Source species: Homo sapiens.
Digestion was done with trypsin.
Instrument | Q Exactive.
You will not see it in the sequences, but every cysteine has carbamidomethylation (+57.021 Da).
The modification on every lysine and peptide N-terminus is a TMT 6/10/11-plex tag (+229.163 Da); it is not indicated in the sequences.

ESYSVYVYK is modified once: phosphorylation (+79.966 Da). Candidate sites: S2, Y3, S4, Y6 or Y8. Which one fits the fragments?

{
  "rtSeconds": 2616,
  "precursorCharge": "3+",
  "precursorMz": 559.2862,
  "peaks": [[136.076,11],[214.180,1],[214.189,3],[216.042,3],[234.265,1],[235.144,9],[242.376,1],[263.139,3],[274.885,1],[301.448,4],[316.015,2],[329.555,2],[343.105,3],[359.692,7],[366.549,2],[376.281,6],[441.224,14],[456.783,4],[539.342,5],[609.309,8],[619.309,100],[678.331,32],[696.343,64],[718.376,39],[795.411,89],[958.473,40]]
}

With the modification at Y8, the peptide reads ESYSVYVY(+79.97)K. It is Y8, and not Y6, that fits y2 at 619.309, y3 at 718.376 and b6 at 958.473. With the modification on Y8 there is a fit to y2 at 619.309, b4 at 696.343 and b5 at 795.411; with it on S4 there is not. The evidence from y2 at 619.309, b4 at 696.343 and b5 at 795.411 fits Y8 and not Y3.

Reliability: 0.99
Matched peaks: 619.309 is y2 | 795.411 is b5 | 696.343 is b4 | 958.473 is b6 | 718.376 is y3 | 678.331 is b4-H2O | 441.224 is y4 2+ | 136.076 is Y immonium | 235.144 is internal VY-CO | 609.309 is b3 | 359.692 is y3 2+ | 376.281 is y1 | 343.105 is internal VY(+79.97) | 263.139 is internal VY | 216.042 is Y(ph) immonium